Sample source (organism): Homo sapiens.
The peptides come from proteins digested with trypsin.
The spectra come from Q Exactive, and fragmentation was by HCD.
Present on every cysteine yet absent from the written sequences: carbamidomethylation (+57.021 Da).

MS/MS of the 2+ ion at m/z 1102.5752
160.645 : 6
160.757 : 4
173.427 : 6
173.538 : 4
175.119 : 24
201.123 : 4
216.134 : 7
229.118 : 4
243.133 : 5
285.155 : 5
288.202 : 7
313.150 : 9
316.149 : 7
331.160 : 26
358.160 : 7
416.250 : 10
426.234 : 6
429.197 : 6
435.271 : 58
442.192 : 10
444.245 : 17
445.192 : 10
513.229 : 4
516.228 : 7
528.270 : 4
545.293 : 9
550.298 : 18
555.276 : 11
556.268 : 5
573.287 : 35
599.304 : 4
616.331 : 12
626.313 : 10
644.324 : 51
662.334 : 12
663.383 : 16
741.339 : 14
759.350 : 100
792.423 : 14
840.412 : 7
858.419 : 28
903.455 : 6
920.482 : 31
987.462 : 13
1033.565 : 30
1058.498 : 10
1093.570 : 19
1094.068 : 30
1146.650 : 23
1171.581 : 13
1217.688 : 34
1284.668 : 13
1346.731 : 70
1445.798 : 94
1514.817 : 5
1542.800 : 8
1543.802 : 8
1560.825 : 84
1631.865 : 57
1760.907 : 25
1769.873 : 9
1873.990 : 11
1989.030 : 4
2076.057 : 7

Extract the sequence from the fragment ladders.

With m/z 1102.5752 and charge 2+, the precursor has a neutral mass of 2203.136 Da.

y ions, from the C-terminus, starting at water plus a proton (19.018):
y1 175.119: +156.101 = R
y2 288.202: +113.083 = L/I
y3 435.271: +147.069 = F
y4 550.298: +115.027 = D
y5 663.383: +113.085 = L/I
y6 792.423: +129.040 = E
y7 920.482: +128.059 = Q
y8 1033.565: +113.083 = L/I
y9 1146.650: +113.085 = L/I
y10 1217.688: +71.038 = A
y11 1346.731: +129.043 = E
y12 1445.798: +99.067 = V
y13 1560.825: +115.027 = a mass that would fit D
y14 1631.865: +71.040 = A
y15 1760.907: +129.042 = E
y16 1873.990: +113.083 = L/I
y17 1989.030: +115.040 = D
y18 2076.057: +87.027 = S
From the end of the y ladder to the whole peptide (MH+): 128.09 = K

b series, N-terminal end first, starting from the mass of a proton (1.007):
b2 216.134: +215.127 = tentatively K + S, order unknown
b3 331.160: +115.026 = D
b4 444.245: +113.085 = L/I
b5 573.287: +129.042 = E
b6 644.324: +71.037 = A
b7 759.350: +115.026 = a mass that would fit D
b8 858.419: +99.069 = V
b9 987.462: +129.043 = E
b10 1058.498: +71.036 = A
b11 1171.581: +113.083 = L/I
b12 1284.668: +113.087 = L/I
b ion 1769.873: +485.205 = a stretch that the mass alone does not identify
From the last b ion up to MH+ less water: 416.26 = a stretch that the mass alone does not identify

Combined: KSDLEA<115.026>VEALLQELDFLR. These steps give only the mass of each gap. Each L may be isoleucine.

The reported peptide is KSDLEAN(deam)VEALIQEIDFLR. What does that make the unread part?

Gap 115.026 -> N(deam) (115.027)
The whole peptide comes to 2203.137 Da, against 2203.136 measured.

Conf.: 99%
Labelled peaks: 175.119 y1 | 288.202 y2 | 435.271 y3 | 550.298 y4 | 663.383 y5 | 792.423 y6 | 920.482 y7 | 1033.565 y8 | 1146.650 y9 | 1217.688 y10 | 1346.731 y11 | 1445.798 y12 | 1560.825 y13 | 1631.865 y14 | 1760.907 y15 | 1873.990 y16 | 1989.030 y17 | 2076.057 y18 | 216.134 b2 | 331.160 b3 | 444.245 b4 | 573.287 b5 | 644.324 b6 | 759.350 b7 | 858.419 b8 | 987.462 b9 | 1058.498 b10 | 1171.581 b11 | 1284.668 b12 | 1769.873 b16 | 903.455 y7-NH3 | 1543.802 y13-NH3 | 313.150 b3-H2O | 426.234 b4-H2O | 555.276 b5-H2O | 626.313 b6-H2O | 741.339 b7-H2O | 840.412 b8-H2O | 416.250 a4 | 545.293 a5 | 616.331 a6 | 1093.570 p-H2O++ | 1094.068 p-NH3++ | 201.123 internal DL-CO | 229.118 internal DL | 243.133 internal LE | 316.149 internal SDL | 358.160 internal DLE | 429.197 internal DLEA | 445.192 internal SDLE